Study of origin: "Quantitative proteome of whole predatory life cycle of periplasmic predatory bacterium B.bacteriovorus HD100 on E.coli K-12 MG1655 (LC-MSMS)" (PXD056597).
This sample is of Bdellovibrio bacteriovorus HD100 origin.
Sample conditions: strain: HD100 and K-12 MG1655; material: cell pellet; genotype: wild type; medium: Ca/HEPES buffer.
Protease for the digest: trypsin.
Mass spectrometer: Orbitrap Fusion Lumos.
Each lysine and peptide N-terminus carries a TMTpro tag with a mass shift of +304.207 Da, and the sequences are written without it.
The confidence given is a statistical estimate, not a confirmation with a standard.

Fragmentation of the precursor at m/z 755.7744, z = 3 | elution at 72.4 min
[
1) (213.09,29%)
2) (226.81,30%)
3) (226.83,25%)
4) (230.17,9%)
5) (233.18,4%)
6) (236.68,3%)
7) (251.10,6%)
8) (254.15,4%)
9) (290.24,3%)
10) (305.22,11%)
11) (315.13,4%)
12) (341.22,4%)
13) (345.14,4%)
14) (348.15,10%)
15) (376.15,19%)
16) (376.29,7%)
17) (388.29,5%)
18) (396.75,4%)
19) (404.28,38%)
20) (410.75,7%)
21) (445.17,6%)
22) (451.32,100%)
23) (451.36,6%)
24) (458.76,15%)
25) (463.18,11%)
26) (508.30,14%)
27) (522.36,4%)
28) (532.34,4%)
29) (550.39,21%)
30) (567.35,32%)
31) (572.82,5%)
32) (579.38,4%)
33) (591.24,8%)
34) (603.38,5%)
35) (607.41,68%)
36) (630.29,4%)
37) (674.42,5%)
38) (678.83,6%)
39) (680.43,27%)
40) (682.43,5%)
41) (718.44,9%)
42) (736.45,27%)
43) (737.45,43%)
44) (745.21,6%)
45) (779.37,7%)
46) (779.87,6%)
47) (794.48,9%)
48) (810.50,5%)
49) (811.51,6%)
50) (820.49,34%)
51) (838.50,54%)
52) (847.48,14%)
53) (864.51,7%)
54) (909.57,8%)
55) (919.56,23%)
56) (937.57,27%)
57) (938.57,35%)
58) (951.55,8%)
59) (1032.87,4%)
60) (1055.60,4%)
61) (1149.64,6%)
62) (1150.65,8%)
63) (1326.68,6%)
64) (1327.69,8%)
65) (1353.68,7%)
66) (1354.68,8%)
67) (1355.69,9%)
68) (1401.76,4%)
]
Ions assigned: 451.32 is y1 | 522.36 is y2 | 680.43 is y4 | 737.45 is y5 | 532.34 is b2 | 603.38 is b3 | 674.42 is b4 | 305.22 is cleaved tag
Call: NLAAQNVELIASGGTAK
Certainty: highly likely
Modifications: only the fixed ones | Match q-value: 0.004 | Protein: Bifunctional purine biosynthesis protein PurH (purH, Q6MIZ2) | Taxon: Bdellovibrio bacteriovorus | Measured neutral mass: 2264.301 Da | Order taken from the database: N1-L2, Q5-S12, G14-T15
Likely co-fragmented peptide: VYLGTVPDYSQEGVK, charge 3, m/z 755.09; its peaks: 550.39 is y2 | 567.35 is b2 | 607.41 is y3 | 736.45 is y4 | 838.50 is b5 | 864.51 is y5 | 937.57 is b6 | 951.55 is y6